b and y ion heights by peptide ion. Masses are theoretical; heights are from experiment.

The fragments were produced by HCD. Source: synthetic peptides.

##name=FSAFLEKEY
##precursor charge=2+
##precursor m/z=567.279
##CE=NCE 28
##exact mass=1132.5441
|m/z|int|Annotation|
|:---|:---|:---|
|182.0812|0.58|y1+|
|235.1077|1.00|b2+|
|306.1448|0.18|b3+|
|311.1237|0.04|y2+|
|341.1763|0.02|y5++|
|412.2211|0.01|b7++|
|414.7105|0.09|y6++|
|439.2187|0.46|y3+|
|450.2291|0.03|y7++|
|453.2133|0.08|b4+|
|476.7424|0.03|b8++|
|493.7451|0.01|y8++|
|566.2973|0.03|b5+|
|568.2613|0.34|y4+|
|681.3454|0.45|y5+|
|695.3399|0.03|b6+|
|823.4349|0.04|b7+|
|828.4138|0.41|y6+|
|899.4509|0.49|y7+|
|952.4775|0.15|b8+|
|986.4829|0.30|y8+|

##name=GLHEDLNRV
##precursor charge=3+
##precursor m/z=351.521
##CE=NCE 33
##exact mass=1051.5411
|m/z|int|Annotation|
|:---|:---|:---|
|118.0863|0.02|y1+|
|154.5895|0.03|b3++|
|171.1128|0.01|b2+|
|274.1874|0.21|y2+|
|276.6243|0.01|b5++|
|308.1717|0.25|b3+|
|388.2303|1.00|y3+|
|437.2143|0.11|b4+|
|441.7250|0.06|y7++|
|501.3144|0.13|y4+|
|552.2413|0.26|b5+|
|616.3413|0.06|y5+|
|665.3253|0.01|b6+|
|745.3839|0.08|y6+|

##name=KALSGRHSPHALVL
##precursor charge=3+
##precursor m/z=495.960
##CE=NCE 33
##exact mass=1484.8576
|m/z|int|Annotation|
|:---|:---|:---|
|132.1019|0.28|y1+|
|200.1394|0.03|b2+|
|231.1703|0.33|y2+|
|307.1927|0.01|b6++|
|313.2234|0.02|b3+|
|344.2544|0.01|y3+|
|375.7221|0.01|b7++|
|400.2554|0.01|b4+|
|419.2381|0.50|b8++|
|437.2507|0.05|y8++|
|467.7645|0.05|b9++|
|515.3013|0.02|y9++|
|536.2939|0.57|b10++|
|543.8120|0.01|y10++|
|552.3504|0.01|y5+|
|571.8125|1.00|b11++|
|587.3280|0.02|y11++|
|613.3780|0.01|b6+|
|628.3546|0.42|b12++|
|643.8701|0.04|y12++|
|649.4032|0.01|y6+|
|677.8887|0.06|b13++|
|679.3886|0.06|y13++|
|750.4370|0.01|b7+|
|837.4689|0.03|b8+|
|934.5217|0.01|b9+|

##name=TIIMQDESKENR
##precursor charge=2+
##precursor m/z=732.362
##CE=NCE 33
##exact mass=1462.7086
|m/z|int|Annotation|
|:---|:---|:---|
|175.1190|0.08|y1+|
|215.1390|1.00|b2+|
|289.1619|0.20|y2+|
|328.2231|0.37|b3+|
|381.6907|0.01|y6++|
|418.2045|0.10|y3+|
|439.2041|0.01|y7++|
|459.2636|0.01|b4+|
|503.2334|0.14|y8++|
|546.2994|0.09|y4+|
|568.7537|0.41|y9++|
|625.2957|0.47|y10++|
|633.3315|0.24|y5+|
|681.8377|0.05|y11++|
|762.3741|0.32|y6+|
|877.4010|0.53|y7+|
|1005.4596|0.61|y8+|
|1136.5001|0.81|y9+|
|1249.5841|0.52|y10+|

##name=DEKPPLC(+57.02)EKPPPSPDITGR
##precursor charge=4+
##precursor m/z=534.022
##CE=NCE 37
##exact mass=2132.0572
|m/z|int|Annotation|
|:---|:---|:---|
|175.1190|0.34|y1+|
|232.1404|0.14|y2+|
|245.0768|0.15|b2+|
|329.6796|0.65|y6++|
|333.1881|0.58|y3+|
|373.1718|0.05|b3+|
|398.8656|0.08|b10+++|
|446.2722|0.88|y4+|
|470.2245|0.21|b4+|
|518.7747|0.06|y10++|
|549.2684|0.11|b9++|
|555.2872|0.06|y15+++|
|561.2991|1.00|y5+|
|567.2773|0.10|b5+|
|597.7948|0.18|b10++|
|646.3212|0.04|b11++|
|658.3519|0.99|y6+|
|680.3614|0.13|b6+|
|727.3588|0.14|y13++|
|738.3636|0.09|b13++|
|745.3839|0.20|y7+|
|840.3920|0.04|b7+|
|842.4366|0.12|y8+|
|844.4034|0.04|b15++|
|1036.5422|0.08|y10+|

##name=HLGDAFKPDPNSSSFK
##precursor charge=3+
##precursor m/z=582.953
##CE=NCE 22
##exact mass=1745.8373
|m/z|int|Annotation|
|:---|:---|:---|
|147.1128|0.04|y1+|
|251.1503|0.50|b2+|
|308.1717|0.02|b3+|
|383.6901|0.06|y7++|
|385.2032|0.07|b7++|
|423.1987|0.10|b4+|
|433.7296|0.04|b8++|
|489.7300|0.59|y9++|
|491.2431|0.89|b9++|
|494.2358|0.07|b5+|
|553.7775|0.08|y10++|
|627.3117|0.02|y11++|
|641.3042|0.44|b6+|
|662.8303|0.17|y12++|
|720.3437|0.04|y13++|
|727.3389|0.03|b14++|
|748.8544|1.00|y14++|
|766.3730|0.55|y7+|
|769.3992|0.21|b7+|
|800.8732|0.05|b15++|
|805.3965|0.36|y15++|
|881.4000|0.03|y8+|
|978.4527|0.34|y9+|

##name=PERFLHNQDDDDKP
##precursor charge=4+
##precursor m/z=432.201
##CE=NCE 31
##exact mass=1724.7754
|m/z|int|Annotation|
|:---|:---|:---|
|116.0706|0.35|y1+|
|390.7112|0.29|b6++|
|447.7327|1.00|b7++|
|511.7620|0.30|b8++|
|543.5815|0.75|y13+++|
|569.2755|0.50|b9++|
|626.7889|0.30|b10++|
|643.3562|0.58|b5+|
|684.3024|0.59|b11++|
|741.8159|0.19|b12++|
|780.4152|0.81|b6+|

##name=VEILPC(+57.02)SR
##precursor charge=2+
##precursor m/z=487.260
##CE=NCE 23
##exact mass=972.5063
|m/z|int|Annotation|
|:---|:---|:---|
|175.1190|0.01|y1+|
|229.1183|0.67|b2+|
|260.1208|0.10|y4++|
|316.6629|0.02|y5++|
|342.2024|0.48|b3+|
|373.2049|0.05|y6++|
|422.1816|0.01|y3+|
|437.7262|0.03|y7++|
|455.2864|0.15|b4+|
|519.2344|1.00|y4+|
|632.3185|0.40|y5+|
|745.4025|0.72|y6+|
|874.4451|0.08|y7+|

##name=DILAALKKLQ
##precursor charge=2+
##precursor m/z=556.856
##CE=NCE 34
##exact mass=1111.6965
|m/z|int|Annotation|
|:---|:---|:---|
|147.0764|0.33|y1+|
|229.1183|0.74|b2+|
|260.1605|0.11|y2+|
|315.2209|0.02|y5++|
|342.2024|0.32|b3+|
|350.7394|0.16|y6++|
|386.2580|0.37|y7++|
|388.2554|0.29|y3+|
|413.2395|0.15|b4+|
|442.8000|1.00|y8++|
|483.8210|0.02|b9++|
|484.2766|0.14|b5+|
|499.3420|0.11|y9++|
|516.3504|0.31|y4+|
|597.3607|0.04|b6+|
|629.4344|0.28|y5+|
|700.4716|0.50|y6+|
|725.4556|0.01|b7+|
|771.5087|0.62|y7+|
|853.5505|0.06|b8+|
|884.5928|0.26|y8+|
|966.6346|0.10|b9+|

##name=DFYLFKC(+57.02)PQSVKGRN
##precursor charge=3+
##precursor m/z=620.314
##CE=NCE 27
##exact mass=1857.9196
|m/z|int|Annotation|
|:---|:---|:---|
|133.0608|0.10|y1+|
|237.6428|0.02|y4++|
|263.1026|0.43|b2+|
|287.1770|0.02|y5++|
|330.6930|0.04|y6++|
|346.1833|0.09|y3+|
|426.1660|0.50|b3+|
|443.2487|0.14|y8++|
|474.2783|0.14|y4+|
|523.2640|0.27|y9++|
|539.2500|0.13|b4+|
|587.3115|0.48|y10++|
|660.3787|0.18|y6+|
|660.8457|1.00|y11++|
|686.3184|0.02|b5+|
|717.3878|0.78|y12++|
|798.9194|0.55|y13++|
|885.4901|0.14|y8+|
|974.4440|0.04|b7+|
|1045.5208|0.05|y9+|

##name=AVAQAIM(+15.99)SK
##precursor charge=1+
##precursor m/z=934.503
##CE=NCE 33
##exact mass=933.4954
|m/z|int|Annotation|
|:---|:---|:---|
|147.1128|0.05|y1+|
|171.1128|0.19|b2+|
|234.1448|0.13|y2+|
|242.1499|0.18|b3+|
|370.2085|0.38|b4+|
|381.1802|0.79|y3+|
|441.2456|1.00|b5+|
|494.2643|0.44|y4+|
|554.3297|0.39|b6+|
|565.3014|0.34|y5+|
|693.3600|0.12|y6+|
|701.3651|0.06|b7+|
|764.3971|0.22|y7+|
|788.3971|0.03|b8+|

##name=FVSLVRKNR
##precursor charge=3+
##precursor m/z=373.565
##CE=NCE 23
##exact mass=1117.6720
|m/z|int|Annotation|
|:---|:---|:---|
|175.1190|0.01|y1+|
|247.1441|0.05|b2+|
|287.1826|0.01|y4++|
|289.1619|0.01|y2+|
|334.1761|0.01|b3+|
|336.7168|0.01|y5++|
|393.2589|0.02|y6++|
|415.7660|0.01|b7++|
|417.2568|0.01|y3+|
|436.7749|1.00|y7++|
|486.3091|0.22|y8++|